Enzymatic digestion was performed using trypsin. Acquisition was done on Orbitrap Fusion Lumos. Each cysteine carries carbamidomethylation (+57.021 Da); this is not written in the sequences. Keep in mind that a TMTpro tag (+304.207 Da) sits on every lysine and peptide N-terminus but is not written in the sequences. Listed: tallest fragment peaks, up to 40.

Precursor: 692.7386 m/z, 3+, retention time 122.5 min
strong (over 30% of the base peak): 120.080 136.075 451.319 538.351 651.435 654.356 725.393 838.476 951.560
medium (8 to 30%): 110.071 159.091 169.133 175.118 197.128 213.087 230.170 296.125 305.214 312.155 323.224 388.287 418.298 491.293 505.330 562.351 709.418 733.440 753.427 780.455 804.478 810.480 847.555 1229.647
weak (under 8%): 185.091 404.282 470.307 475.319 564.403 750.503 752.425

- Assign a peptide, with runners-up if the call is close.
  {"WYALLYDPVISK": "99%"}

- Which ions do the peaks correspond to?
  [(451.32, "y1"), (538.35, "y2"), (651.44, "y3"), (750.50, "y4"), (847.56, "y5"), (491.29, "b1"), (654.36, "b2"), (725.39, "b3"), (838.48, "b4"), (951.56, "b5"), (1229.65, "b7"), (810.48, "a4"), (169.13, "internal PV-CO"), (185.09, "internal DP-CO"), (197.13, "internal PV"), (213.09, "internal DP"), (312.16, "internal DPV"), (136.08, "immonium Y"), (159.09, "immonium W"), (305.21, "cleaved tag")]

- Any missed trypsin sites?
  No missed cleavages.